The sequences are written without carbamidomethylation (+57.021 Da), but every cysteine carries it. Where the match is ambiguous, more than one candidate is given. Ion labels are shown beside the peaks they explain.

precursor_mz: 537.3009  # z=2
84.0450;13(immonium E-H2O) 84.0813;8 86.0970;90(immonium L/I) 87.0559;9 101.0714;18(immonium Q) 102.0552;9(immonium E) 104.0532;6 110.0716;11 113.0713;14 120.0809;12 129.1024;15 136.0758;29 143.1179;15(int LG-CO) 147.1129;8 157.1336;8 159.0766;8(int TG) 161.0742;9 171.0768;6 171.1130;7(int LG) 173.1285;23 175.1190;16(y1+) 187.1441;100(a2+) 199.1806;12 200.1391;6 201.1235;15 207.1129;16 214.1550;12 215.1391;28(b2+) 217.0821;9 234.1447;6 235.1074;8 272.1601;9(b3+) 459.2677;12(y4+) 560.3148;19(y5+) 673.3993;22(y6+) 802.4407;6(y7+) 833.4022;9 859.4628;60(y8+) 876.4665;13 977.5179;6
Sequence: TLGELTGQVR (very high)
PTMs: none | Molecular formula: C45H80N14O16 | Bond coverage: 6 of 9 | Protein: Ribosomal protein S12 (GL50803_0033862, A8BUG8) | Position in protein: 76-85 | Residues the ladder does not order: T1-L2, G7-V9

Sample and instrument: The specimen is from Giardia lamblia ATCC 50803. The sample: material: trophozoite cells; medium: TYI-S-33; strain: WB-C6; genotype: parental, metronidazole sensitive. The proteins underwent trypsin digestion. Instrument = Q Exactive Plus; fragmentation = HCD.